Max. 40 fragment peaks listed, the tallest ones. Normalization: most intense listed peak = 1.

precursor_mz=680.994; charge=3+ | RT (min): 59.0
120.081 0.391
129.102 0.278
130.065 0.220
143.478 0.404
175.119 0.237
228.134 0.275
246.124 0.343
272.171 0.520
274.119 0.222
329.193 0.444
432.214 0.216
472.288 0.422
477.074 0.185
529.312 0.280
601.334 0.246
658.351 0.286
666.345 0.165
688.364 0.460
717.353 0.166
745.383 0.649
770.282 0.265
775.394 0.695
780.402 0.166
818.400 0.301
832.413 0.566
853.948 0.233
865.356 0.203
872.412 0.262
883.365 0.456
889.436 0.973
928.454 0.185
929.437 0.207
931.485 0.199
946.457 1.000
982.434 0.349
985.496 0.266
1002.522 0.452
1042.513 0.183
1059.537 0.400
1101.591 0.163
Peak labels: y1 +R = 175.119, y2 +P = 272.171, y4 +SL = 472.288, y5 +E(cam) = 658.351, y6 +S = 745.383, y7 +S = 832.413, y8 +N = 946.457, y9 +L = 1059.537, b2 +SW = 274.119, b6 = 770.282, b7 +I = 883.365, b8 +V = 982.434, y4-NH3++ = 228.134, y8-H2O = 928.454, y8-NH3 = 929.437, y9-NH3 = 1042.513, b7-H2O = 865.356, a2 = 246.124, immonium F = 120.081
Call: SWM(ox)SDFIVLNSSE(cam)SLPR
Match confidence: 0.70

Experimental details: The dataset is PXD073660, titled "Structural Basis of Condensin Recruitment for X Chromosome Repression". The sample comes from Caenorhabditis elegans. Conditions of this sample: treatment: BS3 cross-linking; dose: 0.5 mM BS3; extract: in-gel trypsin digest of cross-linked bands. The proteins had been digested by trypsin. Acquisition instrument: Orbitrap Ascend.